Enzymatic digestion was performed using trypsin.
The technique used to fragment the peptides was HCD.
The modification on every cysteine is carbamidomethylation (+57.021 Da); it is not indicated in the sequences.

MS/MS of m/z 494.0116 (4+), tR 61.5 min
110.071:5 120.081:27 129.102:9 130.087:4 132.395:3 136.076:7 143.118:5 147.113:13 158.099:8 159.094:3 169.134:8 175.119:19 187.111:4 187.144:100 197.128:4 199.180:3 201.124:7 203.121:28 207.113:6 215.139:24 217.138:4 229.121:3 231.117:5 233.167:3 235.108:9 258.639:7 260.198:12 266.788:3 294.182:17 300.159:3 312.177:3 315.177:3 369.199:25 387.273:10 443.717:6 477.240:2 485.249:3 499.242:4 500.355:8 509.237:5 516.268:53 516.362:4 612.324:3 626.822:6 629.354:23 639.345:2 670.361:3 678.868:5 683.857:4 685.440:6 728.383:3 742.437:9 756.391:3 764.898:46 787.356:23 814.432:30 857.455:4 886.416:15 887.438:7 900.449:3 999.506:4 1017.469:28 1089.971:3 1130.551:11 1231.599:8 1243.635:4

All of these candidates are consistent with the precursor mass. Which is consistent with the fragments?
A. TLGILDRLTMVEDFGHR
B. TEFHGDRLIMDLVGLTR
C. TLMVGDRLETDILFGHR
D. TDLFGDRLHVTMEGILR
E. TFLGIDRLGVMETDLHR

Selected: C, TLMVGDRLETDILFGHR.

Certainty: 0.99
Peak identities: 175.12 y1; 312.18 y2; 369.20 y3; 516.27 y4; 258.64 y4^2; 629.35 y5; 315.18 y5^2; 742.44 y6; 857.46 y7; 678.87 y11^2; 764.90 y13^2; 814.43 y14^2; 215.14 b2; 1231.60 b11; 499.24 y4-NH3; 612.32 y5-NH3; 670.36 y11-NH3^2; 756.39 y13-NH3^2; 197.13 b2-H2O; 187.14 a2; 201.12 internal DI-CO; 203.12 internal MV-CO; 229.12 internal DI; 231.12 internal MV; 110.07 immonium H; 120.08 immonium F